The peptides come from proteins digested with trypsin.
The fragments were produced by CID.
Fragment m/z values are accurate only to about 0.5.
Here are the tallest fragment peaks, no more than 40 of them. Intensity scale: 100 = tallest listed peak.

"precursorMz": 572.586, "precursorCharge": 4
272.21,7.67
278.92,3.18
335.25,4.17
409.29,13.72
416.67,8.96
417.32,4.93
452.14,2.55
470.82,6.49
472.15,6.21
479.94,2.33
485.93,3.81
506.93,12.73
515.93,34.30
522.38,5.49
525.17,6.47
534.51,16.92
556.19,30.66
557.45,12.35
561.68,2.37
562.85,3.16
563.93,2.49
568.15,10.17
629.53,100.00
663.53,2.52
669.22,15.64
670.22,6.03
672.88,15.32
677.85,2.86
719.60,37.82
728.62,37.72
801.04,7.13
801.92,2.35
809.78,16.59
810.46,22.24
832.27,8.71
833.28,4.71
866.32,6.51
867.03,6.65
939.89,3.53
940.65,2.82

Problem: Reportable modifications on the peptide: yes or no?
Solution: Yes, the peptide has a TMT 6/10/11-plex tag on the N-terminus and a TMT 6/10/11-plex tag on K2.

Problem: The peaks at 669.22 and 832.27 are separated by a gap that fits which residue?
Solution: It works out to 163.05, which fits tyrosine (Y) (residue mass 163.06).

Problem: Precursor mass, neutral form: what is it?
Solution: The value is 2286.315 Da, the product of (m/z − 1.00728) and 4.

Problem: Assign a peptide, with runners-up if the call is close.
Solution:
1. (tmt)-IK(tmt)LETVDPTYIFHPR | 0.99

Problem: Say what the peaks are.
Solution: 272.21: y2; 335.25: y5 2+; 409.29: y3; 416.67: y6 2+; 506.93: y8-H2O 2+; 515.93: y8 2+; 522.38: b5 2+; 556.19: y4; 568.15: precursor-H2O 4+; 629.53: b7 2+; 669.22: y5; 670.22: y5 M+1; 672.88: b13 3+; 677.85: b8 2+; 719.60: b9-H2O 2+; 728.62: b9 2+; 810.46: b10 2+; 832.27: y6; 833.28: y6 M+1; 939.89: b12 2+

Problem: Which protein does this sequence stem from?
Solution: Ubiquitin conjugation factor E4 B (Ube4b, Q9ES00), residues 572 to 586; the same sequence is also encoded elsewhere (other genes: 1).